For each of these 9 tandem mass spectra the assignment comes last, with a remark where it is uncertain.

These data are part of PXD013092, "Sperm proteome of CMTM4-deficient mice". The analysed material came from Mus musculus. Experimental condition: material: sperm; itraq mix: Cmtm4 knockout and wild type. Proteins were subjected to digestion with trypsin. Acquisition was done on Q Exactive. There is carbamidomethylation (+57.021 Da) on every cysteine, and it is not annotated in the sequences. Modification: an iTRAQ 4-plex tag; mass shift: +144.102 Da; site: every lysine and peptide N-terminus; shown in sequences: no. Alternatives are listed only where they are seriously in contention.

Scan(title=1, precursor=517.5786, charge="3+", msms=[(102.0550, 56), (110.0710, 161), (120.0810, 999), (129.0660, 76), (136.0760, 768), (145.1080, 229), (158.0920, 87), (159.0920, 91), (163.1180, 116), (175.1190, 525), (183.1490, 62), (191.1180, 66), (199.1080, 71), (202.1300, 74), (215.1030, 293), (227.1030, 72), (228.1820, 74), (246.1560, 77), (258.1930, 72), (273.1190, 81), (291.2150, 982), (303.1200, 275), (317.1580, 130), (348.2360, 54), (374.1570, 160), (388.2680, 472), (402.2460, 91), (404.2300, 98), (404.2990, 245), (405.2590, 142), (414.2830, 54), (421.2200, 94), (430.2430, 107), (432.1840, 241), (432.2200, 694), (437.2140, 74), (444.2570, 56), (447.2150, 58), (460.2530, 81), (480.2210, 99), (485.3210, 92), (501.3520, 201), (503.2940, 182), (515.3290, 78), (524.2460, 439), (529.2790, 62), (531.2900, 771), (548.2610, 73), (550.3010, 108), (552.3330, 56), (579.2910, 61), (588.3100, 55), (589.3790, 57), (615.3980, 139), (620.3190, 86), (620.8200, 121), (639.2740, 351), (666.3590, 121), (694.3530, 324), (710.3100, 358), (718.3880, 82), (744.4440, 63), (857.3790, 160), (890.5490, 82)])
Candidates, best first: unidentified

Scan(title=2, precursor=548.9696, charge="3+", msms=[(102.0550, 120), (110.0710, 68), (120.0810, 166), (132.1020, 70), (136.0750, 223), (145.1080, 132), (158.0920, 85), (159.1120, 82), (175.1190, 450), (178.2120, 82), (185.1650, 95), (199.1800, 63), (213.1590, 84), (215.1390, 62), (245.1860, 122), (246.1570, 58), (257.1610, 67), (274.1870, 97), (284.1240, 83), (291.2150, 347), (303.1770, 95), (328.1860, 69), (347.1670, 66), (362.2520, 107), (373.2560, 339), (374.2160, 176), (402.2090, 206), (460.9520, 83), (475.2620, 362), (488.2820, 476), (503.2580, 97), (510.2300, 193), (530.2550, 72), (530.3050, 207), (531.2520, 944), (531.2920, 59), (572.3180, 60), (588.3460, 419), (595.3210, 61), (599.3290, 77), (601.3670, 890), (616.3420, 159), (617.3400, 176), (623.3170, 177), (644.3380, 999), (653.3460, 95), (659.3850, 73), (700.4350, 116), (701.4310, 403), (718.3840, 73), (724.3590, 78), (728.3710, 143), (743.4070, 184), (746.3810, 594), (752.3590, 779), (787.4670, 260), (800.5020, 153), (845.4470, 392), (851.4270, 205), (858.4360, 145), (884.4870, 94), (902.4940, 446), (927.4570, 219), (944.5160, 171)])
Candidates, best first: no peptide assigned

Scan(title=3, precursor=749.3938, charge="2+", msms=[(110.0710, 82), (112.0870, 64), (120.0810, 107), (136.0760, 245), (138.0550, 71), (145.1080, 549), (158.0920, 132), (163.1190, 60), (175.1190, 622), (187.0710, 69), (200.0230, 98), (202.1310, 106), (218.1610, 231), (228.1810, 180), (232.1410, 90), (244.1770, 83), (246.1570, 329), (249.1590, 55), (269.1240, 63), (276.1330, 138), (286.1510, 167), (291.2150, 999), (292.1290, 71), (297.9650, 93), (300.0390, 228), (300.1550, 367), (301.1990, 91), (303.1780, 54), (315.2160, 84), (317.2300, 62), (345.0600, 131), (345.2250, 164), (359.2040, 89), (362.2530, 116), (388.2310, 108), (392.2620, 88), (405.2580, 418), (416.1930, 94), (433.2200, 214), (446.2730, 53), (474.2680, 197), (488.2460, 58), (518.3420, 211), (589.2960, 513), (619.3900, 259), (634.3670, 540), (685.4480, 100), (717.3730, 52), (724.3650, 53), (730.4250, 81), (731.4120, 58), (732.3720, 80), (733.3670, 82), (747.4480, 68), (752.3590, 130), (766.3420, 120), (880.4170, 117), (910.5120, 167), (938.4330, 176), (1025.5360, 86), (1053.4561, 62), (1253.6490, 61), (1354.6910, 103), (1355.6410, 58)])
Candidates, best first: unidentified

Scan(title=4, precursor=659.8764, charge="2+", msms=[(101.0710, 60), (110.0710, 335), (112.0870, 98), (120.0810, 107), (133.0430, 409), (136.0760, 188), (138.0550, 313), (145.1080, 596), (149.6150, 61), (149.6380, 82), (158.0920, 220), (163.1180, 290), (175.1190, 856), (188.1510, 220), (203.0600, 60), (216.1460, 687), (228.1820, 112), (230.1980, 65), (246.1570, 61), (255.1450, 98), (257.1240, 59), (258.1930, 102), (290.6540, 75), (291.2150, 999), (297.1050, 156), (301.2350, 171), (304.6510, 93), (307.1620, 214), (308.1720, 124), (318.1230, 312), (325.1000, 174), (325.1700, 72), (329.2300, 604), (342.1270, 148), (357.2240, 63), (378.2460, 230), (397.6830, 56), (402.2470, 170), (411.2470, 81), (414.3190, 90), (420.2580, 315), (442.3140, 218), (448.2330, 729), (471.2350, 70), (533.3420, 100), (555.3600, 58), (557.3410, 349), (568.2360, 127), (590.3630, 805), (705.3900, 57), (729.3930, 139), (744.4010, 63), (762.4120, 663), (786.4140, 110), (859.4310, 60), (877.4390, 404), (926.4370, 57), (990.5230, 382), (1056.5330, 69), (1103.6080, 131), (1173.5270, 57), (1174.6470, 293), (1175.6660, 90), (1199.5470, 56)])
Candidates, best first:
1) VIAEDNIEK | 50%
2) anything else | 50%
Fragment ions:
ion	m/z
y1	291.2150
y2	420.2580
y3	533.3420
y5	762.4120
b4	557.3410
b6	786.4140
y2-18	402.2470
y5-18	744.4010
whole tag	145.1080

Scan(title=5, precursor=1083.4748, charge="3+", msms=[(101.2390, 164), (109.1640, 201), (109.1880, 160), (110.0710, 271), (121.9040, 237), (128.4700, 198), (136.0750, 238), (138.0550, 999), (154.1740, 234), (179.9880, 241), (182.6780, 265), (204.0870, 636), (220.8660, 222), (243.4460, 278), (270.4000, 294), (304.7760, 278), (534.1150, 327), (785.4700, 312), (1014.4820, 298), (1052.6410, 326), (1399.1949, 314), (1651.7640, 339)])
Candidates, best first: unassigned

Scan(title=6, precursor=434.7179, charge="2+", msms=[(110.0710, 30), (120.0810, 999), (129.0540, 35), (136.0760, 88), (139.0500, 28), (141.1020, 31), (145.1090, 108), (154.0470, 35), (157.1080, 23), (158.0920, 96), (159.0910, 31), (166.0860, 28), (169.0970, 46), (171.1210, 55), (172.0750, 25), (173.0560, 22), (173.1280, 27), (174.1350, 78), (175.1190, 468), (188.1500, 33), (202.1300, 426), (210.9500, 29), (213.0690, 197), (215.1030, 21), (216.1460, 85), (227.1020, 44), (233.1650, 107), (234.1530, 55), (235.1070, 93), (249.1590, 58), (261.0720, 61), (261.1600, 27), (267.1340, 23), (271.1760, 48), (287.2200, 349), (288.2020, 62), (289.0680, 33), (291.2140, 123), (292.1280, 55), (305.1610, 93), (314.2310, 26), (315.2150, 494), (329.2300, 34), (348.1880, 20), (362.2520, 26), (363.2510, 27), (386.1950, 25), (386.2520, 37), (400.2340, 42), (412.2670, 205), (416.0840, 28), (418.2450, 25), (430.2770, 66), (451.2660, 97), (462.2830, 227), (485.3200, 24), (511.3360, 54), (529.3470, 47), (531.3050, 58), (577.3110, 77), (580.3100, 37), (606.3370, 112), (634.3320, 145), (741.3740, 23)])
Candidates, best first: no confident match

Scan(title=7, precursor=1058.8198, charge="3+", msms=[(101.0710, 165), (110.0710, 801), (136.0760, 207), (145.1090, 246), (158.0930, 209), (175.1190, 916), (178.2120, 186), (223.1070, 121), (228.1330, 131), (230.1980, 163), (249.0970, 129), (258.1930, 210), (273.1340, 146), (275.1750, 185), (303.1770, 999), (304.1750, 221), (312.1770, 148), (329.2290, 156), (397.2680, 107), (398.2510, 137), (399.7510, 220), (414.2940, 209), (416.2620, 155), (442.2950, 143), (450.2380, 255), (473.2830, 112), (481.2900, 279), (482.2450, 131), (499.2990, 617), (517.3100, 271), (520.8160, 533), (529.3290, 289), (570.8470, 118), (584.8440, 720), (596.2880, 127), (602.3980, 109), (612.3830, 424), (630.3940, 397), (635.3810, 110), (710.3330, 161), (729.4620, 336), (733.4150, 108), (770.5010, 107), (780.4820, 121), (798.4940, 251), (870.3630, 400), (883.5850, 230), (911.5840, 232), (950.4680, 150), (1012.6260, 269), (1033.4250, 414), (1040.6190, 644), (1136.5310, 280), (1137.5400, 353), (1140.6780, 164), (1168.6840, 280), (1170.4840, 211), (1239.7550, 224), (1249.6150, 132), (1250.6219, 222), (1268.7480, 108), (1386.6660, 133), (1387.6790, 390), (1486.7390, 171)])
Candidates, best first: no confident match

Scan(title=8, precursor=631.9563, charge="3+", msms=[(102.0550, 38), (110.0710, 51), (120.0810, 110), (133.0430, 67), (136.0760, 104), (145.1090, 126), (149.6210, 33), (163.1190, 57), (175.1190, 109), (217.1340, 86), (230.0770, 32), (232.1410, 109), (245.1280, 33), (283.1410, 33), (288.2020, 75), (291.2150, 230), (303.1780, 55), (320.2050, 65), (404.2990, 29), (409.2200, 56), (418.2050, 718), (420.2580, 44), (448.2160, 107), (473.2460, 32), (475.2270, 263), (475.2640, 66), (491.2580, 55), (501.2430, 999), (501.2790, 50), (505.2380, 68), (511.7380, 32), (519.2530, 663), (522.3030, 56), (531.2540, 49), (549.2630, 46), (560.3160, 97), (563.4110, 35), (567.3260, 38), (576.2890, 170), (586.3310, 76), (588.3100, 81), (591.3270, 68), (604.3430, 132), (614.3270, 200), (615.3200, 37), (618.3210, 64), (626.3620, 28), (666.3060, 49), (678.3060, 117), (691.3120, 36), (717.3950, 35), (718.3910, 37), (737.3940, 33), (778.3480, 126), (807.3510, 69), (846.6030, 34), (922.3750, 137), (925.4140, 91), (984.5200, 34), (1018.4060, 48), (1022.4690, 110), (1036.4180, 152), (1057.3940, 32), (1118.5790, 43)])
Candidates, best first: no peptide assigned

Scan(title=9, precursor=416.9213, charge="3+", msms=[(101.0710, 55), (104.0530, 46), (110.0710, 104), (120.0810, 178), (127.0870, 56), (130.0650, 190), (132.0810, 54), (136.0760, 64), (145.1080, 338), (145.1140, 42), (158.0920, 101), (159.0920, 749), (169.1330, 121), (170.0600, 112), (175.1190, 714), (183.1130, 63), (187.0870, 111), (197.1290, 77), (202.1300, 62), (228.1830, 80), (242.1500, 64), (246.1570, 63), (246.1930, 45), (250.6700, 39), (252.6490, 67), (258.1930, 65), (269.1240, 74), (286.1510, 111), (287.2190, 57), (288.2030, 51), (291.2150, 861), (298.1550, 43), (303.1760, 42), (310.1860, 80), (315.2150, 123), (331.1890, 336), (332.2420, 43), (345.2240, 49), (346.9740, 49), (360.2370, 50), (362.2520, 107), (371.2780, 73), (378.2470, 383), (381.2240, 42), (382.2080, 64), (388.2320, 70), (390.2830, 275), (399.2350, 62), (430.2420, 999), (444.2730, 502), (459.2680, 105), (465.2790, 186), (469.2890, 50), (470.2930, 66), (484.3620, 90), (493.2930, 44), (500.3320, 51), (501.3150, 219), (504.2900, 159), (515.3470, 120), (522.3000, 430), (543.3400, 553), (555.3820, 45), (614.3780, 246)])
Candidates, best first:
1) WLVALGSSK | 98%
Fragment ions:
ion	m/z
y1	291.2150
y2	378.2470
y3	465.2790
y4	522.3000
b1	331.1890
b2	444.2730
b3	543.3400
b4	614.3780
y2-18	360.2370
y4-18	504.2900
y4-18(2+)	252.6490
a3	515.3470
int. ALG	242.1500
Imm-W	159.0920
whole tag	145.1080